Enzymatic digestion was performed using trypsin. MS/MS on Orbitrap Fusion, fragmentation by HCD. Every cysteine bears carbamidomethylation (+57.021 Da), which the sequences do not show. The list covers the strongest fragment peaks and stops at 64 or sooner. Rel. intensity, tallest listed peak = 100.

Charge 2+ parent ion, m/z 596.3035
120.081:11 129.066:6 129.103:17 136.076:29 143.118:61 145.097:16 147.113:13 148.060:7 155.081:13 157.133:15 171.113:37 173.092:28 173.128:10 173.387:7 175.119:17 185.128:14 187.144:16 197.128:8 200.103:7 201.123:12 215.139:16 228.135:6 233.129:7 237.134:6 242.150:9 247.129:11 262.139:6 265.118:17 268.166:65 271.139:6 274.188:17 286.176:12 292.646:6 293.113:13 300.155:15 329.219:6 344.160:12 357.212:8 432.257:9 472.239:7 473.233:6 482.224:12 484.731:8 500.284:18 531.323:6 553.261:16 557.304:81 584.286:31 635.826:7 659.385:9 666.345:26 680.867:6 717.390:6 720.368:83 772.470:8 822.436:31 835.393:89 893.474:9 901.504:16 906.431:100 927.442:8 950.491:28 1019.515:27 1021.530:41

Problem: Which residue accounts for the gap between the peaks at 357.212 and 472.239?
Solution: The distance between the peaks is 115.027, which fits the residue mass of aspartate (D), 115.027.

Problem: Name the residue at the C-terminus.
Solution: Arginine, written R.

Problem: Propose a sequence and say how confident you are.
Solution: {"ATLADYGPEVR": 0.99}

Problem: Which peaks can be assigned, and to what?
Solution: 136.076 -> imm Y | 145.097 -> a2 | 155.081 -> b2-H2O | 157.133 -> internal-LA-CO | 173.092 -> b2 | 175.119 -> y1 | 185.128 -> internal-LA | 187.144 -> internal-TL-CO | 197.128 -> internal-TL-H2O | 215.139 -> internal-TL | 268.166 -> b3-H2O | 274.188 -> y2 | 286.176 -> b3 | 300.155 -> internal-LAD | 329.219 -> a4 | 357.212 -> b4 | 472.239 -> b5 | 500.284 -> y4 | 557.304 -> y5 | 720.368 -> y6 | 835.393 -> y7 | 906.431 -> y8 | 1019.515 -> y9
Probably mixed in: AVAGAGVLAGYDK (2+, m/z 596.32): 147.113 -> y1 | 171.113 -> b2 | 242.150 -> b3 | 262.139 -> y2 | 482.224 -> y4 | 553.261 -> y5 | 666.345 -> y6 | 822.436 -> y8 | 893.474 -> y9 | 950.491 -> y10 | 1021.530 -> y11